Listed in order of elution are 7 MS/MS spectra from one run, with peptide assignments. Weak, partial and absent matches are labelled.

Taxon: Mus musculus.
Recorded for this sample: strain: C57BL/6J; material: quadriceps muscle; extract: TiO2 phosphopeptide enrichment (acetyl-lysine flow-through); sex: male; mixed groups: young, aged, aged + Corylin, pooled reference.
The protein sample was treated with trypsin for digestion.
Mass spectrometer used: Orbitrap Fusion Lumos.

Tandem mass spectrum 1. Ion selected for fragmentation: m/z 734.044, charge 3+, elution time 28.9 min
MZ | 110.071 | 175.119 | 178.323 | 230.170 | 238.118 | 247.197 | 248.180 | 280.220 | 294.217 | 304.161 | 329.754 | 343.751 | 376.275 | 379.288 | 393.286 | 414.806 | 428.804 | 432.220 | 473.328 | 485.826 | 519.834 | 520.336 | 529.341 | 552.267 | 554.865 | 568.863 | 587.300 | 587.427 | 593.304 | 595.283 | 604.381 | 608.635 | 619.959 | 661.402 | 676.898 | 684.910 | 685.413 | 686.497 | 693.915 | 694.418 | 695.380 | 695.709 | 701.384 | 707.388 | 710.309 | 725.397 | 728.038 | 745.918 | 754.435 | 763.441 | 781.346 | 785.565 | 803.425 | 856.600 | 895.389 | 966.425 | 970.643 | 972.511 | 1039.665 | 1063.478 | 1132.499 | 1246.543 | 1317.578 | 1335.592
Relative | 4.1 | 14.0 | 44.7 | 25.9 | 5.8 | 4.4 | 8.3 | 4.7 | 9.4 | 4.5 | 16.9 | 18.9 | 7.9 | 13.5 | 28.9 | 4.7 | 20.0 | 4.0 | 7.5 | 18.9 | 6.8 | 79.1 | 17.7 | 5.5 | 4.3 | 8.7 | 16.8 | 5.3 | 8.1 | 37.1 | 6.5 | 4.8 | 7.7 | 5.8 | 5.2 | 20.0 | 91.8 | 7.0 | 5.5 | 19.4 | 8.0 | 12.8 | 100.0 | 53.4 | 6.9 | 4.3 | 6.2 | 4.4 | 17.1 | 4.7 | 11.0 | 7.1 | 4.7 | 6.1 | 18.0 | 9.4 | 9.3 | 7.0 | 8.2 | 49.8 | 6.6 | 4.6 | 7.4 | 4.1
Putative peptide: [TMT6plex]-K[TMT6plex]VVANS[Phospho]PANADYQER
Chance of being right: 99%
Close rivals: nothing close
Intensity explained: 57% | Bonds covered: 14 of 14
Peaks accounted for: 175.119 [y1] | 230.170 [intact tag] | 294.217 [b1++] | 304.161 [y2] | 343.751 [b2++] | 393.286 [b3++] | 428.804 [b4++] | 432.220 [y3] | 485.826 [b5++] | 520.336 [b6-H3PO4++] | 568.863 [b7-H3PO4++] | 587.427 [b1] | 595.283 [y4] | 604.381 [b8-H3PO4++] | 661.402 [b9-H3PO4++] | 686.497 [b2] | 701.384 [prec-H3PO4+++] | 710.309 [y5] | 728.038 [prec-H2O+++] | 754.435 [b11-H3PO4++] | 781.346 [y6] | 785.565 [b3] | 803.425 [b11++] | 856.600 [b4] | 895.389 [y7] | 966.425 [y8] | 970.643 [b5] | 1039.665 [b6-H3PO4] | 1063.478 [y9] | 1132.499 [y10-H3PO4] | 1246.543 [y11-H3PO4] | 1317.578 [y12-H3PO4]

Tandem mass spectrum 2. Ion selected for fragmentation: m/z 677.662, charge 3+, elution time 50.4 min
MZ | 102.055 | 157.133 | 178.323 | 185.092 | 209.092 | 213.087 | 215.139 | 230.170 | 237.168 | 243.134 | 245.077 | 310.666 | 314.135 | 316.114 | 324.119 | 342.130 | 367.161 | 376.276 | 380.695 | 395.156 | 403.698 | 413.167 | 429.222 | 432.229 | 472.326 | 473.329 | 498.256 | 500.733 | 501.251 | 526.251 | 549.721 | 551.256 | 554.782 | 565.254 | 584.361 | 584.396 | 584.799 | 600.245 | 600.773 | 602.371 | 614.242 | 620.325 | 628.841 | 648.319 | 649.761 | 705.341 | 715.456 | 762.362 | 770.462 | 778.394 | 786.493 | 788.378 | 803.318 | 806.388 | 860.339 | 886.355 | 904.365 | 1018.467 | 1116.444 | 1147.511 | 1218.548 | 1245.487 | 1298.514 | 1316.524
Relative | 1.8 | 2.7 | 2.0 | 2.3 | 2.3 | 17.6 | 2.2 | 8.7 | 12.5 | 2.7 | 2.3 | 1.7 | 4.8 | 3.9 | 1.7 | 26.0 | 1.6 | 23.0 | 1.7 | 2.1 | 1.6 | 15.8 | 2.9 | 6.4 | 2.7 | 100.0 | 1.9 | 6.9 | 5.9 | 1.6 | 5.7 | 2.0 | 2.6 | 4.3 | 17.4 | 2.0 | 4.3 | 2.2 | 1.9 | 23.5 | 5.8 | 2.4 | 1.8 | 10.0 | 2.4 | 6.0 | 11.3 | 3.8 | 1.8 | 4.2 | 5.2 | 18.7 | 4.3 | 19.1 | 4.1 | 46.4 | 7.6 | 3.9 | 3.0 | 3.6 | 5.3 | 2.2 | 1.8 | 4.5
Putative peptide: [TMT6plex]-SDS[Phospho]FGTPN[Deamidated]EAIEPK[TMT6plex]
Chance of being right: 90%
Close rivals: nothing close
Intensity explained: 81% | Bonds covered: 9 of 13
Peaks accounted for: 102.055 [E immonium] | 185.092 [int(PN[Deamidated]-CO)] | 213.087 [int(PN[Deamidated])] | 215.139 [int(IE-CO)] | 230.170 [intact tag] | 237.168 [y2++] | 243.134 [int(IE)] | 245.077 [int(N[Deamidated]E)] | 314.135 [int(TPN[Deamidated])] | 316.114 [int(N[Deamidated]EA)] | 324.119 [int(PN[Deamidated]E-H2O)] | 342.130 [int(PN[Deamidated]E)] | 376.276 [y1] | 413.167 [int(PN[Deamidated]EA)] | 432.229 [b2] | 473.329 [y2] | 501.251 [b3-H3PO4] | 526.251 [int(PN[Deamidated]EAI)] | 584.361 [y3-H2O] | 602.371 [y3] | 648.319 [b4-H3PO4] | 705.341 [b5-H3PO4] | 715.456 [y4] | 786.493 [y5] | 803.318 [b5] | 806.388 [b6-H3PO4] | 886.355 [b6-H2O] | 904.365 [b6] | 1018.467 [b8-H3PO4] | 1116.444 [b8] | 1147.511 [b9-H3PO4] | 1218.548 [b10-H3PO4] | 1245.487 [b9] | 1298.514 [b10-H2O] | 1316.524 [b10]

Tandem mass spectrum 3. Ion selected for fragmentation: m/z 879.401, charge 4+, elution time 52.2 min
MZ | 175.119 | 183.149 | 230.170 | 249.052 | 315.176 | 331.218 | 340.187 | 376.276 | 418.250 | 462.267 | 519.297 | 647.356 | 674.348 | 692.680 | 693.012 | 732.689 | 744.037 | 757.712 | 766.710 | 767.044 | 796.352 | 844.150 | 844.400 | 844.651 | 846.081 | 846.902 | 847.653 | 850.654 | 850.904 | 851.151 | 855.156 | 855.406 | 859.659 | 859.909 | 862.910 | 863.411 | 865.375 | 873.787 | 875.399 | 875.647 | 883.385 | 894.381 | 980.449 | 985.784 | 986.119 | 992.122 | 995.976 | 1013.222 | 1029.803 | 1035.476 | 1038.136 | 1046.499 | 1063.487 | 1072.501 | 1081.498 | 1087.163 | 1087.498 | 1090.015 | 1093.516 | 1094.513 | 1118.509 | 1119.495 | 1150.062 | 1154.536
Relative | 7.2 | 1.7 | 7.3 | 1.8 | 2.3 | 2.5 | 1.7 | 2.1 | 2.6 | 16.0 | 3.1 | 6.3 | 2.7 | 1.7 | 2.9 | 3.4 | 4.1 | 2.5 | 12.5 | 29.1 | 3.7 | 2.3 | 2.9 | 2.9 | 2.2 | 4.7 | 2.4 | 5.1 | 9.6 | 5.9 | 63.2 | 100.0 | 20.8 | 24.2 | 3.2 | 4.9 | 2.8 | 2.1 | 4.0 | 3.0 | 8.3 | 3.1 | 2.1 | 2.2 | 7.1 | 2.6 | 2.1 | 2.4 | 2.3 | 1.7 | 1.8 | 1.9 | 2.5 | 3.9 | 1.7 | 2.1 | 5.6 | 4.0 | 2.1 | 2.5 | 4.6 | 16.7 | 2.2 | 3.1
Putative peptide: [TMT6plex]-TSTQC[Methylthio]SPLES[Phospho]TGTRPPRPGSPQAC[Methylthio]PN[Deamidated]SSLR
Chance of being right: 80%
Close rivals: nothing close
Peaks accounted for: 175.119 [y1] | 230.170 [intact tag] | 331.218 [b1] | 418.250 [b2] | 462.267 [y4] | 519.297 [b3] | 647.356 [b4] | 674.348 [y6] | 796.352 [b5] | 846.902 [y16-H2O++] | 865.375 [b6-H2O] | 883.385 [b6] | 894.381 [y8] | 1093.516 [b8] | 1094.513 [b8 isotope] | 1119.495 [y10]

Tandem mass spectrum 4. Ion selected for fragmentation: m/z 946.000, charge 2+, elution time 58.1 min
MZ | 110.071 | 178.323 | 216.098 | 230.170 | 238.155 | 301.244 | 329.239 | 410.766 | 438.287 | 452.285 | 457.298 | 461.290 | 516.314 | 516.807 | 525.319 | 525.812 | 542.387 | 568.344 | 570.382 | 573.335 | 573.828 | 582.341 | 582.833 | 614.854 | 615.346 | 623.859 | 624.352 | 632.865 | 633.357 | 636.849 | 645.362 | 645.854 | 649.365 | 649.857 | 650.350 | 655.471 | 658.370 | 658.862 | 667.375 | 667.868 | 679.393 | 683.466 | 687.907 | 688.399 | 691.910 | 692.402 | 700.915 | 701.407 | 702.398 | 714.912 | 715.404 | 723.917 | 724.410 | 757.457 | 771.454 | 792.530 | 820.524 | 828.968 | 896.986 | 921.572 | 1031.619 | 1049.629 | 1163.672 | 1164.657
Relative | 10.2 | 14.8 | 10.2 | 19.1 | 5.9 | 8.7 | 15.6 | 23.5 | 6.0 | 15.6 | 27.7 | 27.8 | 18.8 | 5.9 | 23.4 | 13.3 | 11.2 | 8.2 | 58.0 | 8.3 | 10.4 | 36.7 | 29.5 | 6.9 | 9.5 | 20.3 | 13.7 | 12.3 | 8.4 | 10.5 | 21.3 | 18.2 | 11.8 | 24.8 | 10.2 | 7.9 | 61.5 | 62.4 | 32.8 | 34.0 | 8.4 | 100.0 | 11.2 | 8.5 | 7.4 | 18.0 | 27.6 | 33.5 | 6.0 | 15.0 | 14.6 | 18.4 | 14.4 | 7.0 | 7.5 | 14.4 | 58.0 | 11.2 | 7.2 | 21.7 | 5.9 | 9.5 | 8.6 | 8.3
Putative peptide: [TMT6plex]-VQLLHTQNTS[Phospho]LINT
Chance of being right: 75%
Close rivals: [TMT6plex]-VQLLHTQNT[Phospho]SLINT, probability 25%
Peaks accounted for, assuming the first: 110.071 [H immonium] | 216.098 [y2-H2O] | 230.170 [intact tag] | 301.244 [a1] | 329.239 [b1] | 457.298 [b2] | 516.314 [b7-H2O++] | 516.807 [b7-NH3++] | 525.319 [b7++] | 542.387 [a3] | 570.382 [b3] | 573.335 [b8-H2O++] | 573.828 [b8-NH3++] | 582.341 [b8++] | 623.859 [b9-H2O++] | 624.352 [b9-NH3++] | 632.865 [b9++] | 655.471 [a4] | 667.375 [b10-H3PO4++] | 683.466 [b4] | 723.917 [b11-H3PO4++] | 792.530 [a5] | 820.524 [b5] | 921.572 [b6] | 1031.619 [b7-H2O] | 1049.629 [b7] | 1163.672 [b8]

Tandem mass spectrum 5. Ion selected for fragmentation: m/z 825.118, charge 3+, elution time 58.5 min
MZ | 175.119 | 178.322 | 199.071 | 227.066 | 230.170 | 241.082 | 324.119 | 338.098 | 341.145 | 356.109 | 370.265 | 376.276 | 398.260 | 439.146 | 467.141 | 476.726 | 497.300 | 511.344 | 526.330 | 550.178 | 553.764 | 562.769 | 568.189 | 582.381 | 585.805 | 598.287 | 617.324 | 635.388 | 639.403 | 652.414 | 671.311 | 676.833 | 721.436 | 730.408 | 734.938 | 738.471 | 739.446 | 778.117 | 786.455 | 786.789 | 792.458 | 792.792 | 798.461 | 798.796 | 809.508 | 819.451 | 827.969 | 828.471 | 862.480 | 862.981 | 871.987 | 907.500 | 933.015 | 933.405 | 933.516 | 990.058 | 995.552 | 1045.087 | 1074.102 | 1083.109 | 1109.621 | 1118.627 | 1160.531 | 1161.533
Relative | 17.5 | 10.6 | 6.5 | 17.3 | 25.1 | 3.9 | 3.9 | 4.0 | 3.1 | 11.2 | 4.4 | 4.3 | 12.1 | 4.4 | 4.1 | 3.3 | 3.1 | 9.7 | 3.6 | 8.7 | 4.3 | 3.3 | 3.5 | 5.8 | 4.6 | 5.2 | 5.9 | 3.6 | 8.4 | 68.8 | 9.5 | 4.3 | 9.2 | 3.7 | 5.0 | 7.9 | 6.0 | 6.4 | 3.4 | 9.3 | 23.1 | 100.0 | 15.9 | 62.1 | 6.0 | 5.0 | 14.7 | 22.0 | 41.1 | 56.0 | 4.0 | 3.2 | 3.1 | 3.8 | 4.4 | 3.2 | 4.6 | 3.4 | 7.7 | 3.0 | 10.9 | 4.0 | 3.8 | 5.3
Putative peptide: [TMT6plex]-PAIAGVATTTSLRADS[Phospho]PPAVIR
Chance of being right: 90%
Close rivals: nothing close
Intensity explained: 47% | Bonds covered: 10 of 21
Peaks accounted for: 175.119 [y1] | 230.170 [intact tag] | 370.265 [a2] | 398.260 [b2] | 511.344 [b3] | 582.381 [b4] | 635.388 [y6-NH3] | 639.403 [b5] | 652.414 [y6] | 721.436 [y7-H3PO4] | 734.938 [b13++] | 738.471 [b6] | 792.458 [prec-H3PO4+++] | 809.508 [b7] | 827.969 [b15++] | 828.471 [b15++ isotope] | 862.480 [b16-H3PO4++] | 862.981 [b16-H3PO4++ isotope] | 907.500 [y9-H3PO4] | 933.015 [y19-H3PO4++] | 933.516 [y19-H3PO4++ isotope]

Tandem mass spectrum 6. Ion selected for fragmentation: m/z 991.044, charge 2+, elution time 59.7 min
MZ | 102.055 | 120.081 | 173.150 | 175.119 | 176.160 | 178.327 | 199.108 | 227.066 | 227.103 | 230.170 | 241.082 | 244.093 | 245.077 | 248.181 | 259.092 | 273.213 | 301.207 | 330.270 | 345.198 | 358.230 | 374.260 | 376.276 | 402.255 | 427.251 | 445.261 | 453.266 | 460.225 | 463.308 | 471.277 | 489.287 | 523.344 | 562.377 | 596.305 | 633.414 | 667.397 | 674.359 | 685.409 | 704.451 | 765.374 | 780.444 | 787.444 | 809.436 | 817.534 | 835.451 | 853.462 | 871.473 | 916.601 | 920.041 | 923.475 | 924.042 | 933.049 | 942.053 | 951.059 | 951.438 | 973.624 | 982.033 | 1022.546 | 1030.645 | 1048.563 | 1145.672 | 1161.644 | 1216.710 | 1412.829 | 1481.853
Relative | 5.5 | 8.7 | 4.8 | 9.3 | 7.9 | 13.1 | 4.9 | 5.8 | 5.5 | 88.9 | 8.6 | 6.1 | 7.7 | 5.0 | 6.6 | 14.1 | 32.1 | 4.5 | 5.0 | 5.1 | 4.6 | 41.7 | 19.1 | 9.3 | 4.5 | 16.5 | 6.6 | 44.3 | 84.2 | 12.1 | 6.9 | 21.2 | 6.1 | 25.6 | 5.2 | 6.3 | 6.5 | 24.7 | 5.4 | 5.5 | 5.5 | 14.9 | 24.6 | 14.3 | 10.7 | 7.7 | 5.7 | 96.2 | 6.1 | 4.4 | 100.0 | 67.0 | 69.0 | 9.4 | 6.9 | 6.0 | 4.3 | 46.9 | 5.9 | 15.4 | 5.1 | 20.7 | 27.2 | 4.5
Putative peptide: [TMT6plex]-ATS[Phospho]PVAN[Deamidated]GGVLAAVSK[TMT6plex]
Chance of being right: 90%
Close rivals: nothing close
Intensity explained: 56% | Bonds covered: 14 of 15
Peaks accounted for: 230.170 [intact tag] | 244.093 [int(AN[Deamidated]G)] | 273.213 [a1] | 301.207 [b1] | 374.260 [a2] | 376.276 [y1] | 402.255 [b2] | 463.308 [y2] | 471.277 [b3-H3PO4] | 562.377 [y3] | 633.414 [y4] | 667.397 [b5-H3PO4] | 704.451 [y5] | 765.374 [b5] | 817.534 [y6] | 853.462 [b7-H3PO4] | 916.601 [y7] | 942.053 [prec-H3PO4++] | 951.438 [b7] | 973.624 [y8] | 982.033 [prec-H2O++] | 1030.645 [y9] | 1145.672 [y10] | 1216.710 [y11] | 1412.829 [y13] | 1481.853 [y14-H3PO4]

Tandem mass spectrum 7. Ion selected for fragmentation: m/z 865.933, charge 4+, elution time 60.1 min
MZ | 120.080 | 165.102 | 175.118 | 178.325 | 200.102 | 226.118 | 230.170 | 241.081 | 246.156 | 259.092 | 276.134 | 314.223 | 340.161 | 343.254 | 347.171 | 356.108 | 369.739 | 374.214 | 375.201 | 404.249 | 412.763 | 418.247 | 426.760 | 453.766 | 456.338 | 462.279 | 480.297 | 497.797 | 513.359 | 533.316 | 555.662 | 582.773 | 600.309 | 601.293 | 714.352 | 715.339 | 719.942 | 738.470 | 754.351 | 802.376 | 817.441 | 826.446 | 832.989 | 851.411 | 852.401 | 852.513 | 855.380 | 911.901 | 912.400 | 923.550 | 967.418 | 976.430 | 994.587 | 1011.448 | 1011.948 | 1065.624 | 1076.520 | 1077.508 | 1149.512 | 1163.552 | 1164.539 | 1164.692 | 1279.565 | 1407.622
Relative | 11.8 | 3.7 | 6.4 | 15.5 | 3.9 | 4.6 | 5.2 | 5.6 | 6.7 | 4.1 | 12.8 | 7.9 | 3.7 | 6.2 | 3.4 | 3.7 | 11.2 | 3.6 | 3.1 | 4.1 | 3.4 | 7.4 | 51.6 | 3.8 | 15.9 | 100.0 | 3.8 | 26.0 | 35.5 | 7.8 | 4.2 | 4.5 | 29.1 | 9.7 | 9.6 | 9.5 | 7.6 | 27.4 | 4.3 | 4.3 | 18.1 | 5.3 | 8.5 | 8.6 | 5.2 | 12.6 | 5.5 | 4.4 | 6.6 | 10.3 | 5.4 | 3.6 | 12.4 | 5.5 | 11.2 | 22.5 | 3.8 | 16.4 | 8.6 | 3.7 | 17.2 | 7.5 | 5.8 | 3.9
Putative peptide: [TMT6plex]-LLGPQNAAAVFQAQNSDVQDSPQ[Deamidated]HNPEQAR
Chance of being right: 75%
Close rivals: [TMT6plex]-LLGPQNAAAVFQAQNSDVQDSPQHN[Deamidated]PEQAR, probability 15%; [TMT6plex]-LLGPQNAAAVFQAQNSDVQDSPQHNPEQ[Deamidated]AR, probability 5%
Peaks accounted for, assuming the first: 120.080 [F immonium] | 175.118 [y1] | 200.102 [int(QA)] | 226.118 [int(PQ)] | 230.170 [intact tag] | 246.156 [y2] | 276.134 [int(FQ)] | 340.161 [int(PQN)] | 343.254 [b1] | 347.171 [int(FQA)] | 374.214 [y3] | 375.201 [int(VFQ)] | 456.338 [b2] | 513.359 [b3] | 582.773 [y10++] | 600.309 [y5] | 714.352 [y6] | 738.470 [b5] | 851.411 [y7] | 852.513 [b6] | 911.901 [y16++] | 912.400 [y16++ isotope] | 923.550 [b7] | 967.418 [y17-NH3++] | 994.587 [b8] | 1011.448 [y18++] | 1011.948 [y18++ isotope] | 1065.624 [b9] | 1077.508 [y9] | 1164.539 [y10] | 1164.692 [b10] | 1279.565 [y11] | 1407.622 [y12]